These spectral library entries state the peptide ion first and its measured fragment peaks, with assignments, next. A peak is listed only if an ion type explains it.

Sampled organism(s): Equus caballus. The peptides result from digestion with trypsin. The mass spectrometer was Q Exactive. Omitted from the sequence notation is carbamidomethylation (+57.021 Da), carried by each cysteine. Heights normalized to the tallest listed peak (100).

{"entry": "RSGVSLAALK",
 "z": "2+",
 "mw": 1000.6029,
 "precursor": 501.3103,
 "mz_array": [112.0873, 129.1026, 130.0866, 147.1131, 157.1337, 173.1287, 185.1285, 201.1238, 242.1864, 260.1973, 291.6720, 300.6770, 331.2345, 336.1959, 402.2717, 469.2525, 487.2629, 492.7970, 572.3524, 583.3226, 600.3472, 643.3900, 654.3571, 671.3843, 714.4266, 725.3969, 742.4215, 827.5108, 855.5058],
 "intensity_array": [5, 88, 78, 100, 6, 5, 4, 4, 8, 33, 9, 6, 12, 13, 6, 8, 15, 4, 10, 4, 39, 21, 7, 54, 60, 6, 88, 48, 21],
 "assignment": ["R-NH3 immonium", "y1-H2O", "y1-NH3", "y1", "internal-LA-CO", "internal-SL-CO", "internal-LA", "internal-SL", "y2-H2O", "y2", "b6-H2O++", "b6++", "y3", "b7++", "y4", "b5-H2O", "b5", "prec-NH3++", "a6", "b6-NH3", "b6", "a7", "b7-NH3", "b7", "a8", "b8-NH3", "b8", "a9", "b9"]}
Assignment confidence: secure